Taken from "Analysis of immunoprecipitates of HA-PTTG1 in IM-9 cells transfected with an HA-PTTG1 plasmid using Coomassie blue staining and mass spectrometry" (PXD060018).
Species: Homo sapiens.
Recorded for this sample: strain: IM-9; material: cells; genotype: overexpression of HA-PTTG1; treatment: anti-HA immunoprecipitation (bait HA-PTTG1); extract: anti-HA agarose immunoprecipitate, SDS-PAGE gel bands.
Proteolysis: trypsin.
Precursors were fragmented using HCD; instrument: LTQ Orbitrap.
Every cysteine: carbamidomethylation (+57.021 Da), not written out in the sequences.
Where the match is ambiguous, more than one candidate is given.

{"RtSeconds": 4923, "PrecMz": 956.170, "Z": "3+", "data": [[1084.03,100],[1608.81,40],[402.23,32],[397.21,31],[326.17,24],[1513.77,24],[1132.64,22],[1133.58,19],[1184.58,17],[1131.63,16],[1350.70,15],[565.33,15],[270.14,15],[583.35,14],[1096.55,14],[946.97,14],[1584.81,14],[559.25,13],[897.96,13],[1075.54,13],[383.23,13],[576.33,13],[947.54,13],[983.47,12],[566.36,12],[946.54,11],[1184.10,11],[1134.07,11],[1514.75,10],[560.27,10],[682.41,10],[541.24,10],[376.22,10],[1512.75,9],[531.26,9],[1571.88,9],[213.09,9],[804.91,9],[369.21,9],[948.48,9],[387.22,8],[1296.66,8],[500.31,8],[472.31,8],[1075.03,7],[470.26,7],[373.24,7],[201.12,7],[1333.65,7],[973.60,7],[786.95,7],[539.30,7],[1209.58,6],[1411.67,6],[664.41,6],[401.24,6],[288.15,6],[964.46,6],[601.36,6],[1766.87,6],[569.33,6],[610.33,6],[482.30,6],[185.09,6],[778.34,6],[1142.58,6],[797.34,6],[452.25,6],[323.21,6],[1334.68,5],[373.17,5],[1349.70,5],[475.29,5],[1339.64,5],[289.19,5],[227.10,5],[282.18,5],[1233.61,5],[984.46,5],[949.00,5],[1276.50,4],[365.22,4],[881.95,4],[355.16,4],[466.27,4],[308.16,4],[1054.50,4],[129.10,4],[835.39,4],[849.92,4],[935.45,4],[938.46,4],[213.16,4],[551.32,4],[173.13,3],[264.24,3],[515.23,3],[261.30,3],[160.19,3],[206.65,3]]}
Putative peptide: LSSLVTVPSSTWPSQTVICNVAHPASK (confidence 90%)
Modified residues: only the fixed ones; Matched intensity: 43%; Cleavages seen: 15 of 26; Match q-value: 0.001; Measured neutral mass: 2865.488 Da; Residues whose order the peaks leave open: L1-S2, P8-S10, P13-Q15, T16-V17, C19-V21, P24-K27
Assignments: y20²⁺ at 1084.03 | y15 at 1608.81 | y4 at 402.23 | y21²⁺ at 1133.58 | b3-H2O at 270.14 | b6-H2O at 583.35 | y10 at 1096.55 | int. PSSTW at 559.25 | y16²⁺ at 897.96 | b4-H2O at 383.23 | y9 at 983.47 | y22²⁺ at 1184.10 | b7-H2O at 682.41 | y15²⁺ at 804.91 | y17²⁺ at 948.48 | int. SSLV at 387.22 | y12 at 1296.66 | b5 at 500.31 | a5 at 472.31 | y20-H2O²⁺ at 1075.03 | a4 at 373.24 | b2 at 201.12 | y5 at 539.30 | b4 at 401.24 | b3 at 288.15 | b6 at 601.36 | y6 at 610.33 | b5-H2O at 482.30 | int. PSST at 373.17 | y23²⁺ at 1233.61 | y1-H2O at 129.10 | a2 at 173.13